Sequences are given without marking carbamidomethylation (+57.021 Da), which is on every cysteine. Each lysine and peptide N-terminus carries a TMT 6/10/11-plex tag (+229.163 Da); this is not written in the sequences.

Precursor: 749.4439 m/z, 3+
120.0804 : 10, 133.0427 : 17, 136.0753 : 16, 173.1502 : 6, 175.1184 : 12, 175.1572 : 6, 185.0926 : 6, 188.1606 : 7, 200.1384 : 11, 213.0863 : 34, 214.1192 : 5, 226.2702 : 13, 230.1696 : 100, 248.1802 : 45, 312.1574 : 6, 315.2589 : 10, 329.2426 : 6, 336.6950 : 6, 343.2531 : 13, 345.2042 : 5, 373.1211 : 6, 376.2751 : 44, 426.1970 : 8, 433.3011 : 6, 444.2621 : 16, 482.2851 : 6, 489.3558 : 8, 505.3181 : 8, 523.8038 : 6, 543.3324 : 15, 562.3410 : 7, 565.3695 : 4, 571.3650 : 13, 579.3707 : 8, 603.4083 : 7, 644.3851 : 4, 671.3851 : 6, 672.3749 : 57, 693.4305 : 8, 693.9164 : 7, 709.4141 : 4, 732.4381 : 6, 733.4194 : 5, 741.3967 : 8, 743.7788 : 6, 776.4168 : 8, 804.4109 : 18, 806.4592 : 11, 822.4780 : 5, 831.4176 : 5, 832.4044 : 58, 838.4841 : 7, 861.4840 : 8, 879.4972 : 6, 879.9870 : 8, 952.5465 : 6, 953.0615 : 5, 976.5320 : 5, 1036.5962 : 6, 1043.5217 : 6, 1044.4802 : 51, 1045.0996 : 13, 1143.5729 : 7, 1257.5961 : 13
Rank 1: IIDKTQLDEENLK
Confidence: 99%
Calculated mass: 2245.3138 Da
Matched intensity: 30%
Backbone bonds with an ion: 9 of 12
Protein: Serine/threonine-protein kinase SIK3 (SIK3, Q9Y2K2)
Position in protein: 96-108
Species: Homo sapiens
Neutral mass: 2245.310 Da
Order taken from the database: I2-D3, K4-Q6
Interpreted peaks: 230.1696: whole tag, 315.2589: a1+, 343.2531: b1+, 376.2751: y1+, 489.3558: y2+, 571.3650: b3+, 579.3707: b6++, 603.4083: y3+, 693.4305: b8++, 732.4381: y4+, 743.7788: prec-NH3+++, 822.4780: b10++, 838.4841: y10++, 861.4840: y5+, 879.4972: b11++, 952.5465: y12++, 976.5320: y6+

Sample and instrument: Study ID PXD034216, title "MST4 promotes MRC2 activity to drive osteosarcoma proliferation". The sample was prepared from Homo sapiens. Sample details: strain: SaOS-2; material: osteosarcoma cells; tmt mix: MST4 overexpression and empty vector control, three replicates each. The proteins were cleaved with trypsin. Precursors were fragmented using HCD; instrument: Orbitrap Fusion.